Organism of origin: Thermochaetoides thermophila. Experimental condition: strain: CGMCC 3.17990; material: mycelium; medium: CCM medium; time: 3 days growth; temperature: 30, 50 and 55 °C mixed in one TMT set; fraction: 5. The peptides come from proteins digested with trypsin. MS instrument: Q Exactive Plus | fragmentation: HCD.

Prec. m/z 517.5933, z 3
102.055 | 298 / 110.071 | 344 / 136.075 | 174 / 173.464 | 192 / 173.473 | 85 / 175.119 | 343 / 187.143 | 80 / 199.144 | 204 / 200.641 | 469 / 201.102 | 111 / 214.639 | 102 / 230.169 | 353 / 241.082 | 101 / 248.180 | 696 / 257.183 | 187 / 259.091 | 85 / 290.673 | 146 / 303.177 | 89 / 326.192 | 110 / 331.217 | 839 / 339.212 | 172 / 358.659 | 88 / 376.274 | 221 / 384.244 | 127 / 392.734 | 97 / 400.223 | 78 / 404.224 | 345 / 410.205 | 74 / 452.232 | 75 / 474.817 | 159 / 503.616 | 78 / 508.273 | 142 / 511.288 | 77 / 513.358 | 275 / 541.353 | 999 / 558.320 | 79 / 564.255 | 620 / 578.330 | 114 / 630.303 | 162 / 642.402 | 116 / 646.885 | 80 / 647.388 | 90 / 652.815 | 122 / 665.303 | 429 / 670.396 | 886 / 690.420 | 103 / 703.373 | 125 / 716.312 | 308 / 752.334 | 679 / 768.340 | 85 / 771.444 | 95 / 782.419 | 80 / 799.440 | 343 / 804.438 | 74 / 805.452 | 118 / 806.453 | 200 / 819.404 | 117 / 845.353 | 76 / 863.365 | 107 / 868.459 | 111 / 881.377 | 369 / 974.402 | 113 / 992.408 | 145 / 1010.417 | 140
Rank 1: (+229.16)-TPIEESTC(+57.02)TQR - secure, 99%
Formula: C60[13C]4H108N17[15N]O24S | Error: -1.8 ppm | Bond coverage: 9 of 10 | Source protein: N(6)-L-threonylcarbamoyladenine synthase (CTHT_0067740, G0SGV8) | Observed mass: 1549.758 Da
Annotated peaks: 541.353 (b3); 670.396 (b4); 331.217 (b1); 752.334 (y6); 564.255 (y4); 665.303 (y5); 881.377 (y7); 230.169 (intact tag); 404.224 (y3); 175.119 (y1); 799.440 (b5); 102.055 (immonium E); 513.358 (a3); 992.408 (y8-H2O); 1010.417 (y8); 642.402 (a4); 868.459 (b6-H2O); 863.365 (y7-H2O); 241.082 (internal EE-H2O); 771.444 (a5); 303.177 (y2); 259.091 (internal EE)